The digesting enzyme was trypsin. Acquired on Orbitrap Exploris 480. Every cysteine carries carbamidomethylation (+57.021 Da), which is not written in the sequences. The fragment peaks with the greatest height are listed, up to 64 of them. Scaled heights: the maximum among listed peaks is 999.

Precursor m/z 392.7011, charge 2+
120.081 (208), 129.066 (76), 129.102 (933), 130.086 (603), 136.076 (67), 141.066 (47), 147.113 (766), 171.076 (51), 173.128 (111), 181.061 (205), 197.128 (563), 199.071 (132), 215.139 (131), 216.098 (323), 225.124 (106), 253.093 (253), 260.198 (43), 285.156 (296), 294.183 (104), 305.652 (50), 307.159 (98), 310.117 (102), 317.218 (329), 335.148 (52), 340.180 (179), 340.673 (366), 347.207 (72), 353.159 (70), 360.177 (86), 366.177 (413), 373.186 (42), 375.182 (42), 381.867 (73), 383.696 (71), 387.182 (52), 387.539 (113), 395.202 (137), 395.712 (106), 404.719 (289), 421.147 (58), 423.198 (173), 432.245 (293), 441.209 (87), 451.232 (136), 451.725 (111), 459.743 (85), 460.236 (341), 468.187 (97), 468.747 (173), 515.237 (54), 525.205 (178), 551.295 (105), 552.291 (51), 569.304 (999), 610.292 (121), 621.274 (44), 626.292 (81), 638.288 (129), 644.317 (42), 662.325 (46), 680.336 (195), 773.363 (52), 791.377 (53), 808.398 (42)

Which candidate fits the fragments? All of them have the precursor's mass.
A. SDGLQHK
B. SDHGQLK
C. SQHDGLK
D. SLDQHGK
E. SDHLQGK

Choice C (SQHDGLK). Count the b and y ions that match: 2 for A, 4 for B, 11 for C, 2 for D and 2 for E.

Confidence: 0.98
Peaks accounted for:
129.102: y1-18
130.086: y1-17
147.113: y1
199.071: b2-17
216.098: b2
253.093: internal HD
260.198: y2
285.156: y5(2+)
310.117: internal HDG
317.218: y3
335.148: b3-18
340.180: y6-18(2+)
340.673: y6-17(2+)
353.159: b3
383.696: parent-18(2+)
423.198: internal HDGL
432.245: y4
468.187: b4
525.205: b5
551.295: y5-18
569.304: y5
610.292: a6
638.288: b6
680.336: y6-17